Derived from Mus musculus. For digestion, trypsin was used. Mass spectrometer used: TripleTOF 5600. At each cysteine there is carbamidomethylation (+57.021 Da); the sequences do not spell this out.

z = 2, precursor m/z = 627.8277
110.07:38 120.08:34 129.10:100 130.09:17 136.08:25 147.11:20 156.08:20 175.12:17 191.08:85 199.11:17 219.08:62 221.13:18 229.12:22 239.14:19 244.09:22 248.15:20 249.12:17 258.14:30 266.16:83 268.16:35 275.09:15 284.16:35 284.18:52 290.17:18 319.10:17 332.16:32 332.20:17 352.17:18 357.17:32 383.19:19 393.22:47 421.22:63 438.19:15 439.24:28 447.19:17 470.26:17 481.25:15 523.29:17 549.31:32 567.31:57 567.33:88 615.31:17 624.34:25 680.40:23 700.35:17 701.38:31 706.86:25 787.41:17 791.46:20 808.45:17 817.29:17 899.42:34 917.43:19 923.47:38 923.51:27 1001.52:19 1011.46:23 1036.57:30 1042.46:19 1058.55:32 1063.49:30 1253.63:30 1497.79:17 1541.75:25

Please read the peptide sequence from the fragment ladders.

The precursor ion (m/z 627.8277, charge 2+) has a neutral mass of 1253.641 Da.

y series, reading in from the C-terminus, initial value water plus a proton (19.018):
y1 147.11: +128.09 = K
y2 284.18: +137.07 = H
y 470.26: +186.08 = a gap that could be W, or A + D, or E + G
y 567.33: +97.07 = P
y 680.40: +113.07 = L/I
y 1036.57: +356.17 = a gap, not read here
MH+ exceeds the last y ion by 218.08, corresponding to a gap that could be A + M(+15.99), or M + S

b fragments, read from the N-terminus, starting with one proton (1.007):
b2 219.08: +218.07 = a gap that could be A + M(+15.99), or M + S
b3 332.16: +113.08 = L/I
b4 447.19: +115.03 = D

b 447.19 plus y 680.40 differs from the neutral mass plus two protons by 128.07 = Q

So far the sequence reads <218.07>LDQLP<186.08>HK, with masses in place of the unread parts. L is written for L/I.

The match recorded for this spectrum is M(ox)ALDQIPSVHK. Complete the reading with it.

218.07 = M(ox)A (calculated 218.073)
186.08 = SV (calculated 186.100)
Peptide mass: 1253.644 Da (calculated).

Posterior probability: 0.99
Annotation: 147.11 = y1; 284.18 = y2; 470.26 = y4; 567.33 = y5; 284.16 = y5++; 680.40 = y6; 923.51 = y8; 1036.57 = y9; 219.08 = b2; 332.16 = b3; 447.19 = b4; 129.10 = y1-H2O; 266.16 = y2-H2O; 549.31 = y5-H2O; 332.20 = y6-NH3++; 191.08 = a2; 421.22 = internal PSVH; 110.07 = Imm-H